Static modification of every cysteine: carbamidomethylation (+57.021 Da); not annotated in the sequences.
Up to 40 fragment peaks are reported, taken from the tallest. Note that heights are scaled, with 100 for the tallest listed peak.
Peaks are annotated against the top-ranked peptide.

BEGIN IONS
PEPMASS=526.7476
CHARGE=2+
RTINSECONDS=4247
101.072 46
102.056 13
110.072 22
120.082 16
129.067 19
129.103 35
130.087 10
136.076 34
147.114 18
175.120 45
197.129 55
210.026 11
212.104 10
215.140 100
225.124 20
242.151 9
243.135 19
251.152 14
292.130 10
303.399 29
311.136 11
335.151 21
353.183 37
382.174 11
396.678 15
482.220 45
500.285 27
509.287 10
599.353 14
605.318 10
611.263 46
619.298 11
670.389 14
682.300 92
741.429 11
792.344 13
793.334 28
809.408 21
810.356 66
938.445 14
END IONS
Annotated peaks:
y1: 175.12
y2: 335.15
y3: 482.22
y4: 611.26
y5: 682.30
y6: 810.36
b2: 243.14
y6-18: 792.34
y6-17: 793.33
y6-18^2: 396.68
b2-18: 225.12
b3-18: 353.18
a1: 102.06
a2: 215.14
int(IQ): 242.15
imm(Q): 101.07
imm(F): 120.08
Candidate peptides:
#1 EIQAEFCR (very strong, 99%)
PTMs: only the fixed ones; Precursor mass error: +4.7 ppm; Explained intensity: 60%; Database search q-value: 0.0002; Protein match: Oxygen-dependent coproporphyrinogen-III oxidase (Coprox, Q9V3D2); Protein's organism: Drosophila melanogaster; Neutral mass: 1051.481 Da

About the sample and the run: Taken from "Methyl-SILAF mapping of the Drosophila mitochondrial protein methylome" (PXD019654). Taxon: Drosophila melanogaster. Larvae grown on holidic food with light or isotope-labelled serine; total larval proteins reduced, alkylated, trypsin-digested, desalted on C18; LC-MS/MS on Q Exactive HF. The proteins were cleaved with trypsin. Tandem mass spectra were obtained by HCD.